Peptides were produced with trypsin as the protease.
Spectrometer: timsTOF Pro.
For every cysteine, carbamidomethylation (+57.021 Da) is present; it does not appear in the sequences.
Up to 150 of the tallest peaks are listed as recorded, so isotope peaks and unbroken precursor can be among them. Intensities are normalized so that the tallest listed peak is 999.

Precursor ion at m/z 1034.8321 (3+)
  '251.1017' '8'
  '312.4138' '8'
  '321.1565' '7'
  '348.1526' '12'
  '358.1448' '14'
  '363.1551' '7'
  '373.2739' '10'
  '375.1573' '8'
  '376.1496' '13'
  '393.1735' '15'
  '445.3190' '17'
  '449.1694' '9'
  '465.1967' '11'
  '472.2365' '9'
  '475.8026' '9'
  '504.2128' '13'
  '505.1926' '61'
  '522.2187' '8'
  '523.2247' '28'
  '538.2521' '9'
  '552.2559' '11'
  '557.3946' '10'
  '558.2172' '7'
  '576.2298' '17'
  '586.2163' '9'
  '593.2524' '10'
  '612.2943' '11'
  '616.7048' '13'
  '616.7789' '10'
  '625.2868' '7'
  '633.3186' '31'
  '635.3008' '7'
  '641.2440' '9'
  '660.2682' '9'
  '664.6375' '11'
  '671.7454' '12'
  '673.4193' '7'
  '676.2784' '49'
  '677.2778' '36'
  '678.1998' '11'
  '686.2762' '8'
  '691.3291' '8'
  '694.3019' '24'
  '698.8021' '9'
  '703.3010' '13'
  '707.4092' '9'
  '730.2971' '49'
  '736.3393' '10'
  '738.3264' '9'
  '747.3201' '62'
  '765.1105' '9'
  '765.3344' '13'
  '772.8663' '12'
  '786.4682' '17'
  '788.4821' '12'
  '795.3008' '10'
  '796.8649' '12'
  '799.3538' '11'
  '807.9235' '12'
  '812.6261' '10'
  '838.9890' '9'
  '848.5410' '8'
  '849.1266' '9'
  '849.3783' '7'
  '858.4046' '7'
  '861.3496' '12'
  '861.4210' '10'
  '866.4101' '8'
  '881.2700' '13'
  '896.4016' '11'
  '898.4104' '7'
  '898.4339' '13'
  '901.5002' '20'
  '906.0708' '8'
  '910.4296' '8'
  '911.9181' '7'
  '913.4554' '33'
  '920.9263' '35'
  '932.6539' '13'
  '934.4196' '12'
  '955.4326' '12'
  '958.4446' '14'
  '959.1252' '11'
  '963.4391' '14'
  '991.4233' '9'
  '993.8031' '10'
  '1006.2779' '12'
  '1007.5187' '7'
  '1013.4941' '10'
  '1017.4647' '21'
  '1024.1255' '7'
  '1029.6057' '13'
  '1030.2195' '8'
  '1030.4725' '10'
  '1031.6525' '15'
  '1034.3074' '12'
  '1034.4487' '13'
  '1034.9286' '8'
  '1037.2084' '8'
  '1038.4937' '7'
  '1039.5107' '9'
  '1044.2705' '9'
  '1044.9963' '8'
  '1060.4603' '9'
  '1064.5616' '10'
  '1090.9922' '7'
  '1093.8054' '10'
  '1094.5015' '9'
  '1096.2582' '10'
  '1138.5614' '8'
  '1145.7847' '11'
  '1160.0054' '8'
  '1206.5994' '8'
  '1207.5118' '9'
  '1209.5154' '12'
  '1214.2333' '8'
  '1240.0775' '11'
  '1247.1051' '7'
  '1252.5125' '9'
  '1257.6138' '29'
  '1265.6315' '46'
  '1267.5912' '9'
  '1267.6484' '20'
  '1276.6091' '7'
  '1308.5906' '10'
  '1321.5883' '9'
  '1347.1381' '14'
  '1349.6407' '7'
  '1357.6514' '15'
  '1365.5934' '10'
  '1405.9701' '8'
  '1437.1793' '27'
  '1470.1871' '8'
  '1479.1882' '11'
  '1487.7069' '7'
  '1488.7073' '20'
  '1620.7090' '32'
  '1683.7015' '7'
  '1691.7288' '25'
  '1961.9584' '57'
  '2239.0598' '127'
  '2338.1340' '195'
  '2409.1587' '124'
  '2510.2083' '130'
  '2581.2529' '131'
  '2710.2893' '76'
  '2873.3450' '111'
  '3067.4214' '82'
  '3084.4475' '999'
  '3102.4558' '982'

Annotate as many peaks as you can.
557.39	y5
786.47	y7 +ND
901.50	y8 +D
1064.56	y9 +Y
1265.63	y11 +SN
633.32	y11²⁺
1961.96	y17
1038.49	y18²⁺ +N
2239.06	y19 +Y
2338.13	y20 +V
2409.16	y21 +A
2510.21	y22 +T
2581.25	y23 +A
2710.29	y24 +E
2873.35	y25 +Y
1437.18	y25²⁺
1487.71	y26²⁺ +T
393.17	b3 +QTY
522.22	b4 +E
593.25	b5 +A
694.30	b6 +T
765.33	b7 +A
1365.59	b24²⁺
1247.11	y22-NH3²⁺
1347.14	y24-NH3²⁺
1479.19	y26-NH3²⁺
376.15	b3-NH3
504.21	b4-H2O
505.19	b4-NH3
576.23	b5-NH3
747.32	b7-H2O
1207.51	b21-NH3²⁺
3102.46	prec
465.20	int TYEA

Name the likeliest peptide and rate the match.
- QTYEATAVYNHPDFSISNYDNDIALLK, probability 0.99

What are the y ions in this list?
y5, y7, y8, y9, y11, y17, y18, y19, y20, y21, y22, y23, y24, y25 and y26.

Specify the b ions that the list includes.
b3, b4, b5, b6, b7 and b24.

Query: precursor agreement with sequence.
The expected m/z is 1034.8279, making the error +4.1 ppm.